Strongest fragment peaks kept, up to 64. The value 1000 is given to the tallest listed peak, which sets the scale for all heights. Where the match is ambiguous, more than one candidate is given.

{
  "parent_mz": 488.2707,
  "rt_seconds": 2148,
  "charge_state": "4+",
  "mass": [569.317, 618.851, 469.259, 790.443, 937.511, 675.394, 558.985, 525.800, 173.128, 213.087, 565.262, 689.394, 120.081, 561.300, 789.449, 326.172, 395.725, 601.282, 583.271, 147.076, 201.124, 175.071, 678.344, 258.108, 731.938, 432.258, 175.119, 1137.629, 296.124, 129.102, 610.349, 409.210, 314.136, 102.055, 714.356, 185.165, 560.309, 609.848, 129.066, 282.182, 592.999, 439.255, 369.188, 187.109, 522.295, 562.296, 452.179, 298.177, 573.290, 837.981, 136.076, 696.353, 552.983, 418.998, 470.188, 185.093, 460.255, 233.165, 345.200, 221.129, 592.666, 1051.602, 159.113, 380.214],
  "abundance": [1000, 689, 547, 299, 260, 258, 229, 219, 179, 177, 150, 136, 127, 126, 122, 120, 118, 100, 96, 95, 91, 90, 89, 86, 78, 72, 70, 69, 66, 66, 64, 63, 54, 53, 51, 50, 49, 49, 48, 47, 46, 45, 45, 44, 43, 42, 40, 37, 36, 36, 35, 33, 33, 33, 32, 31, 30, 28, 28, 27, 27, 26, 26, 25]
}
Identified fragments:
| m/z | ion |
|---|---|
| 175.119 | y1 +R |
| 432.258 | y3 +KE |
| 561.300 | y4 +E |
| 689.394 | y5 +K |
| 345.200 | y5(2+) |
| 790.443 | y6 +T |
| 395.725 | y6(2+) |
| 937.511 | y7 +F |
| 469.259 | y7(2+) |
| 525.800 | y8(2+) +I |
| 1137.629 | y9 +S |
| 569.317 | y9(2+) |
| 618.851 | y10(2+) +V |
| 675.394 | y11(2+) +L |
| 731.938 | y12(2+) +I |
| 789.449 | y13(2+) +D |
| 837.981 | y14(2+) +P |
| 558.985 | y14(3+) |
| 592.666 | y15(3+) +T |
| 175.071 | b2 +SS |
| 601.282 | b6 |
| 460.255 | y7-H2O(2+) |
| 560.309 | y9-H2O(2+) |
| 609.848 | y10-H2O(2+) |
| 258.108 | b3-H2O |
| 470.188 | b5-H2O |
| 583.271 | b6-H2O |
| 696.353 | b7-H2O |
| 147.076 | a2 |
| 573.290 | a6 |
| 159.113 | int. VS-CO |
| 173.128 | int. SI-CO |
| 185.093 | int. PD-CO |
| 187.109 | int. VS |
| 201.124 | int. SI |
| 213.087 | int. PD |
| 296.124 | int. TPD-H2O |
| 314.136 | int. TPD |
| 326.172 | int. PDI |
| 439.255 | int. PDIL |
| 102.055 | imm. E |
| 120.081 | imm. F |
| 592.999 | y15(3+) 13C |
| 610.349 | y10-H2O(2+) 13C |
Assignment: SSTPDILVSIFTKEKER (99%)
Modified residues: none; Precursor mass error: +3.4 ppm; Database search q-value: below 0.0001; Protein's organism: Cellulophaga lytica; Measured neutral mass: 1949.054 Da

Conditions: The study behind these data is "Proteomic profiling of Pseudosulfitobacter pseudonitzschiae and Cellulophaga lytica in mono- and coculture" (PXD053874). Species listed for the study: Cellulophaga lytica and Pseudosulfitobacter pseudonitzschiae. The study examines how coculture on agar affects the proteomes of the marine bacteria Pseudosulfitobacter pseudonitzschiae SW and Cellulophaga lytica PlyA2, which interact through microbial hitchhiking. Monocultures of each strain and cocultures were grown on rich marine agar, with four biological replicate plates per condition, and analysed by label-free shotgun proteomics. Proteolysis was carried out with trypsin. Measured on Orbitrap Exploris 480 (HCD).